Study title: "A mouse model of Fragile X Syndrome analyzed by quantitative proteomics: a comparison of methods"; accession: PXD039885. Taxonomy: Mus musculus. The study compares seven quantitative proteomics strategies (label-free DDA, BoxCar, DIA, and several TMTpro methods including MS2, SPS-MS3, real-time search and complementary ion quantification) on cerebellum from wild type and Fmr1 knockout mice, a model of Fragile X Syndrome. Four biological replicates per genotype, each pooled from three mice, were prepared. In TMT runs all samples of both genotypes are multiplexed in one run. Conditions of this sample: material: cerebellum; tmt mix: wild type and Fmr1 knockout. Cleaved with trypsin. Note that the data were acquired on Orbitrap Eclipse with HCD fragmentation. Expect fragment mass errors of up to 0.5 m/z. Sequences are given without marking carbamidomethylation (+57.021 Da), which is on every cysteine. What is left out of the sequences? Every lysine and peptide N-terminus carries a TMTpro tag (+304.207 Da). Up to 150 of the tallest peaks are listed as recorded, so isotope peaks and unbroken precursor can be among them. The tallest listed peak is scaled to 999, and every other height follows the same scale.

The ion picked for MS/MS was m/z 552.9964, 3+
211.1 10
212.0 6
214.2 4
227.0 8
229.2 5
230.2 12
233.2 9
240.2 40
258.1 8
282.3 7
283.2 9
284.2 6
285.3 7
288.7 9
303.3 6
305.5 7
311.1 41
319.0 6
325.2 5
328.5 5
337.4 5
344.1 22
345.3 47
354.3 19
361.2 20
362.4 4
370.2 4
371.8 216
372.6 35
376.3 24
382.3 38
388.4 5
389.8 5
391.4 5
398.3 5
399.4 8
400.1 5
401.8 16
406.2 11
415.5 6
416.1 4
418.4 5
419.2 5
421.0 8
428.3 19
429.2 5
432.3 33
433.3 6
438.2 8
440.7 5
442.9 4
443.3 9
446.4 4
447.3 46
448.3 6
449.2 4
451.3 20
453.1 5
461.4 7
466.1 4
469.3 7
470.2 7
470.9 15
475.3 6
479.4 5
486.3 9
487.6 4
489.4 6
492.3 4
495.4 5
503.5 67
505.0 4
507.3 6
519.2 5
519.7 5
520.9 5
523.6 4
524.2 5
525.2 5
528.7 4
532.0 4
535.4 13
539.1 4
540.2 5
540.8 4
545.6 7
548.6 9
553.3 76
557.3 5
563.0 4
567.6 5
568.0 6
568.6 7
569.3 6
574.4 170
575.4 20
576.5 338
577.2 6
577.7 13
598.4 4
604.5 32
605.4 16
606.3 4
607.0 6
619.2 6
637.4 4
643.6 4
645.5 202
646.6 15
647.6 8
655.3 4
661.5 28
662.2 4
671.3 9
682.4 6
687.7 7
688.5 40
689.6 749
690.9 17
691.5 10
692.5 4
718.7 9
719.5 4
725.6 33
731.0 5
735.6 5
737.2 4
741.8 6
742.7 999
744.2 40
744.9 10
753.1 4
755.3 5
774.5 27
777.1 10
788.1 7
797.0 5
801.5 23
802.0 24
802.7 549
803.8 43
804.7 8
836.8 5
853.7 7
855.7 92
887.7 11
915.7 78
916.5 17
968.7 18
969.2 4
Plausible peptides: {"AAELLLPAAAAWR": "firm, 99%"}
Modified residues: only the fixed ones | Molecular formula: C71[13C]7H126N18[15N]2O19 | Calculated monoisotopic mass: 1655.9684 Da | Backbone bonds with an ion: 9 of 12 | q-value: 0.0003 | Species: Mus musculus
Assigned peaks:
432.3 y3
503.5 y4
574.4 y5
645.5 y6
371.8 y7++
855.7 y8
376.3 b1
576.5 b3
689.6 b4
802.7 b5
915.7 b6
604.5 b10-H2O++
433.3 y3 isotope
575.4 y5 isotope
646.6 y6 isotope
803.8 b5 isotope